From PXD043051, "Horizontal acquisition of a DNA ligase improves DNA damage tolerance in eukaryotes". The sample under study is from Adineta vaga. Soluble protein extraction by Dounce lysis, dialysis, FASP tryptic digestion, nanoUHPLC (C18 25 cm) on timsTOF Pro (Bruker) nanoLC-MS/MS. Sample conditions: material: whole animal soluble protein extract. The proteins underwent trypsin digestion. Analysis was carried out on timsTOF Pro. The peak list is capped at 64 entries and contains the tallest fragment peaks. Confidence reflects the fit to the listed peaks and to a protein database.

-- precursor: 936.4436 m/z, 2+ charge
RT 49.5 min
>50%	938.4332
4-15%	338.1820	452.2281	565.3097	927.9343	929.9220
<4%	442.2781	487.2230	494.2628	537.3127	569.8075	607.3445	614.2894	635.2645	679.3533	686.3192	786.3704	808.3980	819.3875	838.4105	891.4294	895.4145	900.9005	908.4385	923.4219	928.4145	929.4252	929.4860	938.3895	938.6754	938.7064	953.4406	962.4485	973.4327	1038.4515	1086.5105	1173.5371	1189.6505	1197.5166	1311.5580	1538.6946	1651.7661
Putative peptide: RLDSDNNGTISFEEFK, about even
Annotation: 487.2230 = b9^2; 786.3704 = y6; 927.9343 = precursor-NH3^2; 973.4327 = b9; 1086.5105 = b10; 1173.5371 = b11